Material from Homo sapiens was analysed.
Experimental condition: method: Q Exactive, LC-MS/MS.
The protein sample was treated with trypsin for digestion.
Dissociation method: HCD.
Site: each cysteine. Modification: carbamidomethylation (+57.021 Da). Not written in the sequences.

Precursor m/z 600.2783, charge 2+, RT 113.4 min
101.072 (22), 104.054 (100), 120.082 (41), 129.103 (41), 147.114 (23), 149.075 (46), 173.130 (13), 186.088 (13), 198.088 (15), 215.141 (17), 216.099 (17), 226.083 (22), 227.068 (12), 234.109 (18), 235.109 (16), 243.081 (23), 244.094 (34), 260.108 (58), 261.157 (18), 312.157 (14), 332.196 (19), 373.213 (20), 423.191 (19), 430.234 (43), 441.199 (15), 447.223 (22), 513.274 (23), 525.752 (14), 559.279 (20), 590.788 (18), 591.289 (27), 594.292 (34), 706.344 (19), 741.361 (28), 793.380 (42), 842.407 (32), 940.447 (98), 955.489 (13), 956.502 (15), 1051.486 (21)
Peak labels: 147.114 y1, 261.157 y2, 332.196 y3, 447.223 y4, 594.292 y5, 741.361 y6, 842.407 y7, 955.489 y8, 244.094 b2, 129.103 y1-H2O, 226.083 b2-H2O, 227.068 b2-NH3, 441.199 b4-NH3, 101.072 a1, 216.099 a2, 590.788 precursor-H2O²⁺, 120.082 immonium F, 591.289 precursor-H2O²⁺ iso1
Possible sequences:
  QDITFFDANK via the M+1 peak: probable, 90%
Modified residues: none
Calculated monoisotopic mass: 1197.5666 Da
Protein: Mitochondrial potassium channel ATP-binding subunit (ABCB8, Q9NUT2)
Protein positions: 238-247
Organism: Homo sapiens
Measured neutral mass: 1198.542 Da (M+1 peak)
Probable second peptide in the scan: MQFSFEGPEK, 2+, precursor 600.27. Ions: 260.108 b2, 373.213 y3, 430.234 y4, 559.279 y5, 706.344 y6, 793.380 y7, 940.447 y8